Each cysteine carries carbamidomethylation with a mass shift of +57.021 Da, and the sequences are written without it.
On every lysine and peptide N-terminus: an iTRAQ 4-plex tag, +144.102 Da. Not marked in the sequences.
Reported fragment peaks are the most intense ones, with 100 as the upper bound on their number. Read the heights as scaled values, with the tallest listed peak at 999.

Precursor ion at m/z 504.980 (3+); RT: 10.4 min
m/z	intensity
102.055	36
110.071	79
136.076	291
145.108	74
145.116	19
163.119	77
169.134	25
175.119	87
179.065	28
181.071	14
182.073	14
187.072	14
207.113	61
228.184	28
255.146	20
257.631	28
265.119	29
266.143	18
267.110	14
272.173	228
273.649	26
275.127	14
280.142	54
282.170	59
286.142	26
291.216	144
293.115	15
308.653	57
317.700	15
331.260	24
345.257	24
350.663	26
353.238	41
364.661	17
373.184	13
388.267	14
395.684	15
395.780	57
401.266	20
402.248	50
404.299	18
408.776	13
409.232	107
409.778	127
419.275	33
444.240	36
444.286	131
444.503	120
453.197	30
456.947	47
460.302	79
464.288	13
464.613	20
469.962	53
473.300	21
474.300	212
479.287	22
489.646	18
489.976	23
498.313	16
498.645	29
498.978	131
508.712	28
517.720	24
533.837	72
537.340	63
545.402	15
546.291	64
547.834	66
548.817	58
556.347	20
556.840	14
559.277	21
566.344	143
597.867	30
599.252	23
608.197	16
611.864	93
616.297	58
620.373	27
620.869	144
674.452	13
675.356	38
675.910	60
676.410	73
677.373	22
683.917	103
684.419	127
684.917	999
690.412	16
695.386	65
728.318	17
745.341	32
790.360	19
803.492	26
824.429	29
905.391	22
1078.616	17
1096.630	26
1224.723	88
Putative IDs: {"KKEEFQK": "confident, 99%"}
Modified residues: only the fixed ones; Elemental formula: C58[13C]12H117N15[15N]4O17; Explained intensity: 23%; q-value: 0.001; Observed mass: 1511.918 Da
Matched peaks: b4++ 474.300, y1+ 291.216, y3+ 566.344, p-H2O+++ 498.978, b3++ 409.778, b6++ 611.864, intact tag 145.108, b5++ 547.834, y4+ 695.386, y6++ 548.817, y2-NH3+ 402.248, immonium E 102.055, y2+ 419.275, y5+ 824.429, y6+ 1096.630, b2++ 345.257, y4-H2O+ 677.373, b3-NH3++ 401.266, y6-H2O+ 1078.616

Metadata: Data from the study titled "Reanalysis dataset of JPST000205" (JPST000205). Taxonomy: Homo sapiens. Sample conditions: strain: HCT116; material: cells; health: colorectal cancer; itraq mix: metastatic clone (116, 117) vs non-metastatic parent clone (114, 115). Enzymatic digestion was performed using trypsin. Acquired on LTQ Orbitrap Velos.